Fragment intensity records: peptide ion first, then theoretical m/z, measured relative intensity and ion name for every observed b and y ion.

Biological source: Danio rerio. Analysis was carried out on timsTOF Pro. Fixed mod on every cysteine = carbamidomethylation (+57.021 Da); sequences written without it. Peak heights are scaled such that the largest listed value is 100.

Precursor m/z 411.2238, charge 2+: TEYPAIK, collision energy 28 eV
231.098, 20 "b2"; 260.197, 35 "y2"; 331.234, 70 "y3"; 394.161, 10 "b3"; 428.287, 100 "y4"; 491.214, 4 "b4"; 591.350, 24 "y5"; 720.393, 16 "y6"

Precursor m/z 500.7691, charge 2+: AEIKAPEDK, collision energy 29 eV
201.087, 15 "b2"; 262.140, 41 "y2"; 314.171, 23 "b3"; 391.182, 24 "y3"; 442.266, 37 "b4"; 488.235, 38 "y4"; 513.303, 36 "b5"; 559.272, 100 "y5"
610.356, 6 "b6"; 687.367, 40 "y6"; 739.398, 30 "b7"; 800.451, 53 "y7"; 854.425, 30 "b8"; 929.494, 7 "y8"

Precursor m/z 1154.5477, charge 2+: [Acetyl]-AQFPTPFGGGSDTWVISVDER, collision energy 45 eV
242.114, 30 "b2"; 304.162, 38 "y2"; 389.182, 53 "b3"; 419.188, 26 "y3"; 486.235, 54 "b4"; 518.257, 27 "y4"; 587.282, 21 "b5"; 605.289, 100 "y5"
718.373, 46 "y6"; 817.441, 20 "y7"; 831.404, 18 "b7"; 888.425, 19 "b8"; 945.446, 10 "b9"; 1002.468, 5 "b10"; 1003.521, 5 "y8"; 1089.500, 10 "b11"
1104.568, 12 "y9"; 1305.575, 8 "b13"; 1306.627, 5 "y11"; 1363.649, 4 "y12"; 1420.670, 5 "y13"; 1477.692, 13 "y14"

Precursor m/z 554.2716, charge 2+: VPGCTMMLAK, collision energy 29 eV
331.234, 17 "y3"; 414.181, 43 "b4"; 462.274, 47 "y4"; 515.228, 57 "b5"; 593.315, 53 "y5"; 646.269, 24 "b6"; 694.363, 51 "y6"; 777.309, 14 "b7"
854.393, 57 "y7"; 890.393, 17 "b8"; 911.415, 100 "y8"; 961.430, 51 "b9"; 1008.468, 28 "y9"

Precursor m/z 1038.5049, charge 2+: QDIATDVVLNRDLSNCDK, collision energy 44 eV
428.214, 29 "b4"; 529.262, 69 "b5"; 536.213, 100 "y4"; 623.245, 21 "y5"; 644.289, 98 "b6"; 736.329, 38 "y6"; 842.425, 95 "b8"; 851.356, 26 "y7"
1121.500, 24 "y9"

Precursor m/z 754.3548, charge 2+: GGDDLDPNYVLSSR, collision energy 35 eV
230.077, 3 "b3"; 262.151, 3 "y2"; 345.104, 26 "b4"; 349.183, 11 "y3"; 458.188, 9 "b5"; 462.267, 13 "y4"; 561.336, 14 "y5"; 573.215, 25 "b6"
670.268, 1 "b7"; 724.399, 2 "y6"; 784.311, 1 "b8"; 838.442, 1 "y7"; 935.495, 100 "y8"; 947.374, 1 "b9"; 1046.443, 1 "b10"; 1050.521, 1 "y9"
1159.527, 1 "b11"; 1163.605, 1 "y10"; 1246.559, 1 "b12"; 1278.632, 1 "y11"

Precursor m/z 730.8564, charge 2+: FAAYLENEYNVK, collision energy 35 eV
219.113, 42 "b2"; 246.181, 32 "y2"; 290.150, 100 "b3"; 360.224, 50 "y3"; 453.213, 59 "b4"; 523.287, 43 "y4"; 566.297, 32 "b5"; 652.330, 18 "y5"
695.340, 31 "b6"; 766.373, 37 "y6"; 895.416, 8 "y7"; 1008.500, 11 "y8"; 1171.563, 25 "y9"; 1242.600, 20 "y10"

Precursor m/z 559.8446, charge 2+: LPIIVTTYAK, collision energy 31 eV
211.144, 8 "b2"; 218.150, 5 "y2"; 324.228, 28 "b3"; 381.213, 19 "y3"; 437.312, 10 "b4"; 482.261, 17 "y4"; 536.381, 6 "b5"; 583.309, 38 "y5"
637.428, 1 "b6"; 682.377, 70 "y6"; 738.476, 2 "b7"; 795.461, 100 "y7"; 901.539, 1 "b8"; 908.545, 49 "y8"; 972.576, 1 "b9"; 1005.598, 1 "y9"

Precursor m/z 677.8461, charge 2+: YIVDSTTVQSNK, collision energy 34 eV
261.156, 33 "y2"; 277.155, 77 "b2"; 348.188, 40 "y3"; 376.223, 80 "b3"; 476.246, 71 "y4"; 491.250, 31 "b4"; 575.315, 47 "y5"; 578.282, 49 "b5"
676.362, 100 "y6"; 679.330, 33 "b6"; 777.410, 50 "y7"; 864.442, 32 "y8"; 879.446, 29 "b8"; 979.469, 48 "y9"; 1078.537, 43 "y10"; 1191.622, 15 "y11"

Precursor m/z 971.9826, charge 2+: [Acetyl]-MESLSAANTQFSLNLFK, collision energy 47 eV
294.181, 50 "y2"; 303.101, 56 "b2"; 390.133, 100 "b3"; 407.265, 27 "y3"; 503.217, 68 "b4"; 521.308, 59 "y4"; 590.249, 59 "b5"; 634.392, 31 "y5"
661.286, 21 "b6"; 721.424, 58 "y6"; 732.323, 31 "b7"; 846.366, 13 "b8"; 868.493, 29 "y7"; 947.414, 21 "b9"; 996.551, 21 "y8"; 1097.599, 15 "y9"
1211.642, 19 "y10"; 1222.541, 17 "b11"; 1282.679, 14 "y11"; 1353.716, 15 "y12"; 1440.748, 13 "y13"